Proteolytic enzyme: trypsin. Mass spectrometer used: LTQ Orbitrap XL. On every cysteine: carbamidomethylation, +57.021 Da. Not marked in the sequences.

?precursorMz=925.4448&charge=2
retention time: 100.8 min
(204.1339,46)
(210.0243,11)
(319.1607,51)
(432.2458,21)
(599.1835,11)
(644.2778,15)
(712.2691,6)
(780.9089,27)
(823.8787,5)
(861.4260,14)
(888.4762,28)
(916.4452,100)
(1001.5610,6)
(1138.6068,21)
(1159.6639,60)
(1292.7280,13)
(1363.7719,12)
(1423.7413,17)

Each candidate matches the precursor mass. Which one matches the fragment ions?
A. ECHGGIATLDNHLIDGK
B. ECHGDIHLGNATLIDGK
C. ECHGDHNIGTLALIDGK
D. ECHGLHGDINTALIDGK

B
b and y ions matched to peaks: 6 for A, 10 for B, 7 for C and 6 for D.

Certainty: 99%
Ion assignments: 916.4452 -> prec-H2O^2; 319.1607 -> y(3); 204.1339 -> y(2); 888.4762 -> y(9); 780.9089 -> y(15)^2; 432.2458 -> y(4); 1423.7413 -> y(14); 644.2778 -> b(12)-H2O^2; 599.1835 -> b(5); 712.2691 -> b(6); 1001.5610 -> y(10); 823.8787 -> b(15)^2